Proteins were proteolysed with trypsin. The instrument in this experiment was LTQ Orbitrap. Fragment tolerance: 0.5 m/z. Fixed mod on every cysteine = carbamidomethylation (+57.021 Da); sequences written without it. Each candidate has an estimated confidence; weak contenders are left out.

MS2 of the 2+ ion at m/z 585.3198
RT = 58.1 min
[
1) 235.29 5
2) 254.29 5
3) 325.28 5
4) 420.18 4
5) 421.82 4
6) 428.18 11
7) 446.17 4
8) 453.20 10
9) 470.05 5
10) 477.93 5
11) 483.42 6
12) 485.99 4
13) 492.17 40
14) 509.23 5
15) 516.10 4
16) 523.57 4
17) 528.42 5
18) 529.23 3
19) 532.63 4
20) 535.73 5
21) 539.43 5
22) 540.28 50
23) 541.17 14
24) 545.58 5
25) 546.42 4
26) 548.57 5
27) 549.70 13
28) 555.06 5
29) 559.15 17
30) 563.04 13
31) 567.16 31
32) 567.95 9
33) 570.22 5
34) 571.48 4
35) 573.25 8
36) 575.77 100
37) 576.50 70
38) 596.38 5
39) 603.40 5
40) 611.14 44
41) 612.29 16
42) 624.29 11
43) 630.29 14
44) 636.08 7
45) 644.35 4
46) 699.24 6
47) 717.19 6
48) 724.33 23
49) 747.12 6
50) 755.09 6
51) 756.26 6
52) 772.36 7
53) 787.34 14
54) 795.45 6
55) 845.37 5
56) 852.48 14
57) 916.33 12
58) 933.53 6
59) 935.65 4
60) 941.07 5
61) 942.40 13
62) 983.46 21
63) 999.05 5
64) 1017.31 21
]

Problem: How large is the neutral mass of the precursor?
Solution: In daltons, 1168.625, from (m/z − 1.00728) × 2.

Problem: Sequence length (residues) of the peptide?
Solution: Peptide length = 12 residues.

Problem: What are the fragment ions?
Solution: 254.29: y2 +TK(+6), 325.28: y3 +A, 453.20: y4 +Q, 540.28: y5 +S, 611.14: y6 +A, 724.33: y7 +L, 795.45: y8 +A, 852.48: y9 +G, 983.46: y10 +M, 492.17: y10++, 446.17: b5, 559.15: b6 +L, 630.29: b7 +A, 717.19: b8 +S, 845.37: b9 +Q, 916.33: b10 +A, 1017.31: b11 +T, 428.18: b5-H2O, 699.24: b8-H2O, 576.50: precursor-H2O++

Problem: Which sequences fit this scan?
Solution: SVMGALASQATK(+6), probability 0.99

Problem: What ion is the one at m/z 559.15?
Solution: m/z 559.15 corresponds to b6, i.e. the first 6 residues (SVMGAL), charge 1+.

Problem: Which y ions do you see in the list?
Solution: y2, y3, y4, y5, y6, y7, y8, y9 and y10.